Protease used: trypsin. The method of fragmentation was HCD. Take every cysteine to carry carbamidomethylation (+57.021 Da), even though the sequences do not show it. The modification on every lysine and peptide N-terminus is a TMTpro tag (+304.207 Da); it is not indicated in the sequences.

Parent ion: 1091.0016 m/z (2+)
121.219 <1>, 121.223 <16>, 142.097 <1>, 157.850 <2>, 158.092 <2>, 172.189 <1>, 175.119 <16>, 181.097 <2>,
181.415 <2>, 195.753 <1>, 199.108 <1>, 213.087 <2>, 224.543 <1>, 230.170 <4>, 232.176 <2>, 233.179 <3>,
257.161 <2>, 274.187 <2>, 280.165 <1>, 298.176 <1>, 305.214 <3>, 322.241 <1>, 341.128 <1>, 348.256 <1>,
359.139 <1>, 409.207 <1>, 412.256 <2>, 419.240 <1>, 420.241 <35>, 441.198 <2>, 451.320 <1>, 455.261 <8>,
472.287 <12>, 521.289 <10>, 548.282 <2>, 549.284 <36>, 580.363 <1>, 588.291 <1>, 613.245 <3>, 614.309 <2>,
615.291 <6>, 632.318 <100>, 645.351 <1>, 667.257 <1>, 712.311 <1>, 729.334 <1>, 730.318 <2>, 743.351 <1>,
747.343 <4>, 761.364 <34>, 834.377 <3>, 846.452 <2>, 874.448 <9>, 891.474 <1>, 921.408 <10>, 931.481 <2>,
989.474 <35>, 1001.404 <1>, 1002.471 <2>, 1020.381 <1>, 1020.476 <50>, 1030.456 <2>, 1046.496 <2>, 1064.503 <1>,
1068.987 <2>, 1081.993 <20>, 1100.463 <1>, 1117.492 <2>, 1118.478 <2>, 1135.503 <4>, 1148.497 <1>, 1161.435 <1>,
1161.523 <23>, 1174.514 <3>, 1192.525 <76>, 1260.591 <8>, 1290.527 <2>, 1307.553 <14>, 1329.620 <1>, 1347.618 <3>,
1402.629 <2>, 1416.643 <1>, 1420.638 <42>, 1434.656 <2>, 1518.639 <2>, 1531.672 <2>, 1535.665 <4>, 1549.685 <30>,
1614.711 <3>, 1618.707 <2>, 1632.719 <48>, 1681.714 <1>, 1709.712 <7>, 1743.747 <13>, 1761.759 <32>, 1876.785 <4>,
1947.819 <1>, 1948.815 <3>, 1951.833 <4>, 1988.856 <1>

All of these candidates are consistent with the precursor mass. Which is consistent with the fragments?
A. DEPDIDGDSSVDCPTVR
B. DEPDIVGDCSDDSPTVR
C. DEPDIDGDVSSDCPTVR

The peptide is DEPDIDGDVSSDCPTVR (C). Series b and y, matched ions: 23 for A, 13 for B and 27 for C.

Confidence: high, 99%
Fragment ions: 632.318 is y(5) | 1192.525 is y(11) | 1020.476 is y(9) | 1632.719 is y(15) | 1420.638 is y(13) | 549.284 is b(2) | 989.474 is b(6) | 420.241 is b(1) | 761.364 is b(4) | 1761.759 is y(16) | 1549.685 is b(12) | 1161.523 is b(8) | 1081.993 is parent-H2O²⁺ | 175.119 is y(1) | 1307.553 is y(12) | 1743.747 is y(16)-H2O | 472.287 is y(4) | 921.408 is y(8) | 521.289 is a(2) | 874.448 is b(5) | 455.261 is y(4)-NH3 | 1260.591 is b(9) | 1709.712 is b(13) | 615.291 is y(5)-NH3 | 1535.665 is y(14) | 1135.503 is y(10) | 747.343 is y(6) | 834.377 is y(7) | 305.214 is whole tag | 1347.618 is b(10) | 1614.711 is y(15)-H2O | 613.245 is int. PDIDGD | 1174.514 is y(11)-H2O | 1518.639 is y(14)-NH3 | 441.198 is int. PDID | 614.309 is y(5)-H2O | 1531.672 is b(12)-H2O | 158.092 is y(1)-NH3 | 1046.496 is b(7) | 274.187 is y(2) | 1402.629 is y(13)-H2O | 846.452 is a(5) | 1434.656 is b(11) | 213.087 is int. PD | 257.161 is y(2)-NH3 | 1118.478 is y(10)-NH3 | 1290.527 is y(12)-NH3 | 730.318 is y(6)-NH3 | 1117.492 is y(10)-H2O | 1002.471 is y(9)-H2O | 181.097 is int. PT-H2O | 341.128 is int. CPT-H2O | 1329.620 is b(10)-H2O | 199.108 is int. PT | 298.176 is int. PTV | 743.351 is b(4)-H2O | 1416.643 is b(11)-H2O | 280.165 is int. PTV-H2O | 1988.856 is b(16)-H2O | 729.334 is y(6)-H2O | 359.139 is int. CPT | 1681.714 is a(13)